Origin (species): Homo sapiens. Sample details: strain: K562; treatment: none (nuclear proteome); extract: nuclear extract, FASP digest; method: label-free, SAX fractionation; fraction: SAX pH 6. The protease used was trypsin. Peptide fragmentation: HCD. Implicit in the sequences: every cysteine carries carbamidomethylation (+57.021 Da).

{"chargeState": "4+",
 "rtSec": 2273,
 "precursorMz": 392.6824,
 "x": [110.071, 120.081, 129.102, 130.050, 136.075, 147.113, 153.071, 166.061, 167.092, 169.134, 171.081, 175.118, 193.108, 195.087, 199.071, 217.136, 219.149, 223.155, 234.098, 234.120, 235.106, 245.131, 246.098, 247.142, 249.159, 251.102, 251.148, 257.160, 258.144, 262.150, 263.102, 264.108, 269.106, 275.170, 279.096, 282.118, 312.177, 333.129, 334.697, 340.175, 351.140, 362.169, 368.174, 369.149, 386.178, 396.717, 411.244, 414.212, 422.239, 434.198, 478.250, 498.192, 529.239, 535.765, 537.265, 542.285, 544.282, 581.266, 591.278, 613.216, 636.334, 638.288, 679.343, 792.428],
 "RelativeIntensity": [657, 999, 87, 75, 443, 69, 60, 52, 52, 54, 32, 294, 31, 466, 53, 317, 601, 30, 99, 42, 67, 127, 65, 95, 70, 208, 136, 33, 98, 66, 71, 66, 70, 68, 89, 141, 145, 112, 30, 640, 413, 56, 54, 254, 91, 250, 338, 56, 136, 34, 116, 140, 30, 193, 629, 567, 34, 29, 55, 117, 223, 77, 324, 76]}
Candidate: HGSSEDYLHMVHR (0.99)
Formula: C66H98N22O21S
Theoretical neutral mass: 1566.6998 Da
Explained intensity: 57%
Protein match: Nipped-B-like protein (NIPBL, Q6KC79)
Protein positions: 241-253
Species: Homo sapiens
Neutral mass: 1566.700 Da
Order not shown by the fragments: H1-G2
Annotated peaks:
m/z 110.071: imm(H)
m/z 136.075: imm(Y)
m/z 167.092: a2
m/z 175.118: y1
m/z 195.087: b2
m/z 223.155: internal LH-CO
m/z 251.102: internal DY-CO
m/z 251.148: internal LH
m/z 264.108: b3-H2O
m/z 269.106: internal HM
m/z 279.096: internal DY
m/z 282.118: b3
m/z 312.177: y2
m/z 340.175: y5++
m/z 351.140: b4-H2O
m/z 368.174: internal HMV
m/z 369.149: b4
m/z 396.717: y6++
m/z 411.244: y3
m/z 414.212: internal YLH
m/z 478.250: y7++
m/z 498.192: b5
m/z 529.239: internal DYLH
m/z 535.765: y8++
m/z 542.285: y4
m/z 591.278: y9-H2O++
m/z 613.216: b6
m/z 679.343: y5
m/z 792.428: y6